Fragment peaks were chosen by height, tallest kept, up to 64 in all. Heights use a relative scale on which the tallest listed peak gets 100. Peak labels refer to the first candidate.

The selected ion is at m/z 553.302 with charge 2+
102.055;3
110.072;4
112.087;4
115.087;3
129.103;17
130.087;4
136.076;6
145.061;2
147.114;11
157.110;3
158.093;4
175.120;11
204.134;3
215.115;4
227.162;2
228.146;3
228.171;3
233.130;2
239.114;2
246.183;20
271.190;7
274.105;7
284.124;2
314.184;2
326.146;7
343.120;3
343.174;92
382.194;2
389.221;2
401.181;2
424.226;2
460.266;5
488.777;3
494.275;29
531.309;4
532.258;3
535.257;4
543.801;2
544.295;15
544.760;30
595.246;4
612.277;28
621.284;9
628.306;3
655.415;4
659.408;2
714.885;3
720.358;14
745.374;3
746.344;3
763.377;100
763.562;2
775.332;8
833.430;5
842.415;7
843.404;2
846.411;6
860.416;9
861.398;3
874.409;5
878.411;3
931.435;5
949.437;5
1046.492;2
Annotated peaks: y1 +K = 147.114, y2 +V = 246.183, y5 +AVD = 531.309, y6 +K = 659.408, y8 2+ +PY = 460.266, y9 2+ +G = 488.777, b3 +EGP = 284.124, b8 = 860.416, y1-H2O = 129.103, y1-NH3 = 130.087, y2-H2O = 228.171, b6-H2O = 628.306, a1 = 102.055, prec-H2O 2+ = 544.295, Y immonium = 136.076
Peptide: EGPYKAVDVK
Confidence: very high, 99%
Not ruled out: n/a
Modifications: none; Share of listed intensity explained: 19%; Cleavages seen: 7 of 9; Protein: UDP-N-acetylglucosamine 1-carboxyvinyltransferase (murA, A0A8S0VVK7); Protein positions: 285-294; Protein's organism: Acididesulfobacillus acetoxydans; Precursor neutral mass: 1104.589 Da
Probably co-isolated: RADPGDYVGR [z=2] - y1 = 175.120, b2 = 228.146, b3 = 343.174, y4 = 494.275, b6 = 612.277, y7 = 763.377, b8 = 874.409, y9 = 949.437

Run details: The material is from Acididesulfobacillus acetoxydans. Experimental condition: strain: DSM 29876; material: cells; medium: anoxic basal medium with glycerol and yeast extract; time: mid-exponential phase; treatment: nitrate as electron acceptor (20 mM nitrate). Digest: trypsin. These are HCD spectra acquired on Orbitrap Exploris 480.